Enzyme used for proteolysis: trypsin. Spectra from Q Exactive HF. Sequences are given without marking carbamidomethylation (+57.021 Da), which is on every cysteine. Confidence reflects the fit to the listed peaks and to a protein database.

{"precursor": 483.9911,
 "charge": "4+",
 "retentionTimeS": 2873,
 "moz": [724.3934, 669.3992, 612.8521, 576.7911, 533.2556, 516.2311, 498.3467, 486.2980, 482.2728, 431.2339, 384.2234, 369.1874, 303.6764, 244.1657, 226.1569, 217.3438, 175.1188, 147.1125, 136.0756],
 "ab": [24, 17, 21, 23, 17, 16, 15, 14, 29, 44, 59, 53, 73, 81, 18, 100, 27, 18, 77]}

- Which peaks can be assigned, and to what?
  y1 +K at 147.1125; y4 +QEE at 533.2556; b3 +RPD at 369.1874; b4 +L at 482.2728; b6 +LE at 724.3934; b7^2 +H at 431.2339; b9^2 +YQ at 576.7911; y4-NH3 at 516.2311; immonium Y at 136.0756

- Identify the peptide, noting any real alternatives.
  RPDLLEHYQFTQEEK (very strong)